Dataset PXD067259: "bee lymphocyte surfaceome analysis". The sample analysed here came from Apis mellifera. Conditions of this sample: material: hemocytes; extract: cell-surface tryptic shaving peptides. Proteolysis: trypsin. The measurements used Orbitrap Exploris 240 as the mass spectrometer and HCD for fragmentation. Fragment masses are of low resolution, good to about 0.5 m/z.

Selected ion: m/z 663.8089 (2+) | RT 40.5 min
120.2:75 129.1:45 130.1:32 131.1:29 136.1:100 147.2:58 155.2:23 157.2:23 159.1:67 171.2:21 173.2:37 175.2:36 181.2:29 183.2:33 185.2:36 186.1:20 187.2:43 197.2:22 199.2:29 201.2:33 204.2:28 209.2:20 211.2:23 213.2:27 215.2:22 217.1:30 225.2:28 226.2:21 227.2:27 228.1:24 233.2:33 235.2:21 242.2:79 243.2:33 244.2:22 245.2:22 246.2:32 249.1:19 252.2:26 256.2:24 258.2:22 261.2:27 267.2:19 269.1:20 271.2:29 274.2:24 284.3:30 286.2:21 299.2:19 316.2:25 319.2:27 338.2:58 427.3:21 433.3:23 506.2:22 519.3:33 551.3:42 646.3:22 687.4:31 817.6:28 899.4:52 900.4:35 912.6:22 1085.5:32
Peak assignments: {"120.2": "imm. F", "136.1": "imm. Y", "157.2": "y1-H2O+", "159.1": "imm. W", "175.2": "y1+", "225.2": "b2-NH3+", "242.2": "b2+", "338.2": "y2+", "687.4": "y5+", "899.4": "y7+", "900.4": "y7+ iso1", "1085.5": "y8+"}
Top candidate: IQWPDFSDYR, near certain, 99%
Elemental formula: C62H83N15O18; Precursor error: -0.6 ppm; From protein: Cytochrome b-c1 complex subunit Rieske, mitochondrial (LOC411183, A0A7M7GK78); Species: Apis mellifera; Cleavage: one end was not made by the enzyme